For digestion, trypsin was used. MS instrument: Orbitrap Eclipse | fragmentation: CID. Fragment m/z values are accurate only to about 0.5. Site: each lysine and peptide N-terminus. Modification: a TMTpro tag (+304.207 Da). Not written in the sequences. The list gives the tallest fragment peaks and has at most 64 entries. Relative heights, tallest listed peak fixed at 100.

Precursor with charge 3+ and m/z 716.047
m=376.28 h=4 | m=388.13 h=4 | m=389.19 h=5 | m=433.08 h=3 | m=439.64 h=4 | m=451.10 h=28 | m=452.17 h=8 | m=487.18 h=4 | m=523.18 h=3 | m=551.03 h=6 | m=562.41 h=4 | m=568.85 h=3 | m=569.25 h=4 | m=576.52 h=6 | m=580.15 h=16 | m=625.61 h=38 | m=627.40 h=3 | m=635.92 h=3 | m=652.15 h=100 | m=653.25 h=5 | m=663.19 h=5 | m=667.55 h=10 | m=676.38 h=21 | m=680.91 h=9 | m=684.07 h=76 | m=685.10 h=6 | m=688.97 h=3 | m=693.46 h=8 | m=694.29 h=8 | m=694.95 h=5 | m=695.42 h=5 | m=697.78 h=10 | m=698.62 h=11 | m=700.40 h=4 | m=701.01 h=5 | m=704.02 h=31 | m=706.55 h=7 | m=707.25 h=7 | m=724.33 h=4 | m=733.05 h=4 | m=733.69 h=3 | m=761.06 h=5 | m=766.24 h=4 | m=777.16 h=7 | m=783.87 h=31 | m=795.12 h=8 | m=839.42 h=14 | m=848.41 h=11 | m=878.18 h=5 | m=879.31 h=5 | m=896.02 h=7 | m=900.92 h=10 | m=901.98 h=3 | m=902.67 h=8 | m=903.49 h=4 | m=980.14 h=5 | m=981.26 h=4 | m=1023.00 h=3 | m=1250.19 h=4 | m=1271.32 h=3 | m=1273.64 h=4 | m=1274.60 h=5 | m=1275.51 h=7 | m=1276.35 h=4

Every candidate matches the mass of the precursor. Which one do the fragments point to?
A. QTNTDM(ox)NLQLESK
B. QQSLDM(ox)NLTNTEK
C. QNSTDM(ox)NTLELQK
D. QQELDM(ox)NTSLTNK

Answer: B
Matched b and y ions stand at 3 for A, 10 for B, 3 for C and 2 for D.

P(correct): 0.99
Ion assignments: 451.10: y1; 580.15: y2; 795.12: y4; 693.46: y9(2+); 625.61: b8(2+); 676.38: b9(2+); 783.87: b11(2+); 663.19: y3-H2O; 684.07: y9-H2O(2+); 839.42: b12-H2O(2+); 667.55: b9-H2O(2+) or b9-NH3(2+); 848.41: b12(2+) or y12-H2O(2+); 452.17: y1 iso1